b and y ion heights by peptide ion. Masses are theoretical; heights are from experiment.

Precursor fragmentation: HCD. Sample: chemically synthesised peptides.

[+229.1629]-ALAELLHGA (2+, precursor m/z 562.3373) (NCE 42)
- 284.1353|27 = y3
- 301.2073|14 = b1
- 397.2194|1 = y4
- 414.2914|16 = b2
- 485.3285|22 = b3
- 614.3711|100 = b4
- 727.4551|49 = b5
- 840.5392|11 = b6

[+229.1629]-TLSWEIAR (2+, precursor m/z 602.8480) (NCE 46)
- 175.1190|100 = y1
- 246.1561|18 = y2
- 331.2179|48 = b1
- 359.2401|25 = y3
- 444.3019|35 = b2
- 488.2827|6 = y4
- 531.3340|78 = b3
- 674.3621|7 = y5
- 717.4133|32 = b4
- 761.3940|9 = y6
- 846.4559|29 = b5
- 874.4781|7 = y7

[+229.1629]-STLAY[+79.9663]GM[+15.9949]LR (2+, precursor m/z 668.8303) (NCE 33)
- 175.1190|100 = y1
- 288.2030|34 = y2
- 317.2022|46 = b1
- 418.2499|39 = b2
- 435.2384|1 = y3
- 492.2599|5 = y4
- 531.3340|34 = b3
- 602.3711|26 = b4
- 735.2896|3 = y5
- 806.3267|12 = y6
- 845.4008|12 = b5
- 902.4222|21 = b6
- 919.4107|9 = y7
- 1049.4576|10 = b7
- 1162.5416|7 = b8

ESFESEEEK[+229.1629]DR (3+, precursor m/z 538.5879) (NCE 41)
- 175.1190|81 = y1
- 217.0819|22 = b2
- 290.1459|8 = y2
- 324.2055|17 = y3²⁺
- 388.7268|16 = y4²⁺
- 453.2481|22 = y5²⁺
- 517.7694|24 = y6²⁺
- 561.2855|100 = y7²⁺
- 625.8068|56 = y8²⁺
- 699.3409|23 = y9²⁺
- 742.8569|11 = y10²⁺

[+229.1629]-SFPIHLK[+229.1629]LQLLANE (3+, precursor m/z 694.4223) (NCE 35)
- 148.0604|7 = y1
- 262.1034|17 = y2
- 317.2022|10 = b1
- 333.1405|5 = y3
- 406.2368|69 = b5²⁺
- 462.7789|21 = b6²⁺
- 464.2707|50 = b2
- 561.3234|7 = b3
- 641.4078|48 = b7²⁺
- 674.4075|100 = b4
- 697.9498|31 = b8²⁺
- 761.9791|71 = b9²⁺
- 809.4981|2 = y12²⁺
- 811.4664|14 = b5
- 818.5212|48 = b10²⁺
- 875.0632|26 = b11²⁺
- 910.5817|12 = b12²⁺
- 924.5505|7 = b6
- 967.6032|2 = b13²⁺
- 1157.7091|10 = y8
- 1270.7932|5 = y9

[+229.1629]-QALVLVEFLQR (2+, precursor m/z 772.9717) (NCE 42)
- 175.1190|80 = y1
- 303.1775|16 = y2
- 358.2288|99 = b1
- 416.2616|11 = y3
- 429.2659|83 = b2
- 542.3500|87 = b3
- 563.3300|48 = y4
- 641.4184|100 = b4
- 692.3726|9 = y5
- 754.5024|69 = b5
- 791.4410|11 = y6
- 853.5709|24 = b6
- 904.5251|16 = y7
- 982.6135|24 = b7
- 1003.5935|15 = y8
- 1116.6776|12 = y9
- 1129.6819|4 = b8
- 1187.7147|19 = y10

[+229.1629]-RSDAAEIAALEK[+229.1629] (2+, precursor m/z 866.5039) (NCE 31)
- 376.2757|100 = y1
- 386.2713|24 = b1
- 505.3183|34 = y2
- 557.8063|11 = b9²⁺
- 588.3303|75 = b3
- 618.4024|18 = y3
- 659.3674|7 = b4
- 678.8697|10 = b11²⁺
- 689.4395|18 = y4
- 760.4766|20 = y5
- 859.4471|32 = b6
- 873.5607|21 = y6
- 972.5312|12 = b7
- 1043.5682|11 = b8
- 1073.6404|6 = y8
- 1114.6053|6 = b9
- 1144.6775|46 = y9
- 1227.6895|6 = b10
- 1346.7365|9 = y11
- 1356.7321|19 = b11

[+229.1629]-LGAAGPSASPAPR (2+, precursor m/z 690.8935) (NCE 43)
- 175.1190|41 = y1
- 272.1717|49 = y2
- 343.2088|6 = y3
- 343.2543|61 = b1
- 400.2757|75 = b2
- 440.2616|53 = y4
- 471.3128|86 = b3
- 527.2936|20 = y5
- 542.3500|71 = b4
- 598.3307|12 = y6
- 599.3714|100 = b5
- 685.3628|6 = y7
- 782.4155|14 = y8
- 783.4562|37 = b7
- 839.4370|29 = y9
- 854.4933|22 = b8
- 910.4741|18 = y10
- 941.5254|27 = b9
- 981.5112|10 = y11
- 1038.5327|47 = y12
- 1109.6152|4 = b11

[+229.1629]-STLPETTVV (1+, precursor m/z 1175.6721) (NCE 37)
- 317.2022|30 = b1
- 318.2024|10 = y3
- 418.2499|100 = b2
- 419.2500|44 = y4
- 531.3340|61 = b3
- 757.4293|9 = b5
- 758.4294|20 = y7
- 858.4770|6 = b6
- 859.4771|11 = y8
- 959.5247|4 = b7

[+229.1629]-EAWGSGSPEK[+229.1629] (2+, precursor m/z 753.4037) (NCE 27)
- 359.2128|78 = b1
- 376.2757|72 = y1
- 430.2499|95 = b2
- 602.3711|100 = y3
- 616.3292|69 = b3
- 673.3507|27 = b4
- 689.4031|15 = y4
- 746.4246|31 = y5
- 760.3827|24 = b5
- 817.4042|10 = b6
- 833.4566|24 = y6
- 890.4781|68 = y7
- 904.4362|42 = b7
- 1076.5574|36 = y8
- 1130.5316|19 = b9
- 1147.5945|23 = y9